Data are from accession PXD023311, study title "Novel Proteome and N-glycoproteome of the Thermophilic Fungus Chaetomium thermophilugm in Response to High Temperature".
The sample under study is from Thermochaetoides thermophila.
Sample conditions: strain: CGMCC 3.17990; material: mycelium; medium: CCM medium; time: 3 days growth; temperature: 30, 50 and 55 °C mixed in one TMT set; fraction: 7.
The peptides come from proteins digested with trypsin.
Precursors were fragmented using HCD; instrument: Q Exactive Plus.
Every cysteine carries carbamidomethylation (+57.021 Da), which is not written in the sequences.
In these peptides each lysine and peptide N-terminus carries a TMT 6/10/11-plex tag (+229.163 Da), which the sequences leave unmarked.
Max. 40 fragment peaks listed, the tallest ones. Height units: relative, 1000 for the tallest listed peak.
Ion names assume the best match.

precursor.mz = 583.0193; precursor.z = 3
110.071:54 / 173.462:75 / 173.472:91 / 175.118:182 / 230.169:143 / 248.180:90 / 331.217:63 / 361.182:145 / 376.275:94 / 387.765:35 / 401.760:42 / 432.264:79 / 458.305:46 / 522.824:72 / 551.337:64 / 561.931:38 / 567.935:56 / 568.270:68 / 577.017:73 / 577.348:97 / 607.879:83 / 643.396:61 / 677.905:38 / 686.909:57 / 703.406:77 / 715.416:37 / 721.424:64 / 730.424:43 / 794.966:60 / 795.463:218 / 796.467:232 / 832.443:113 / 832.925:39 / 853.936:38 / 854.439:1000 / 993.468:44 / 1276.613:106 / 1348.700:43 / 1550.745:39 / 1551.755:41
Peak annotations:
y1: 175.118
whole tag: 230.169
b3++: 401.760
b4++: 458.305
b5++: 522.824
b6++: 551.337
precursor-H2O+++: 577.017
precursor-NH3+++: 577.348
b7++: 607.879
b8++: 643.396
b9-H2O++: 677.905
b9++: 686.909
y7: 703.406
b10-H2O++: 721.424
b10++: 730.424
y8: 832.443
Potential peptides:
  KNTLEGLASSIR (99%)
PTMs: only the fixed ones
Molecular formula: C70[13C]8H137N19[15N]2O23
Error: -2.5 ppm
Source protein: Importin N-terminal domain-containing protein (CTHT_0048410, G0SB02)
Location: 868-879
Protein's organism: Chaetomium thermophilum
Residues the ladder does not order: K1-T3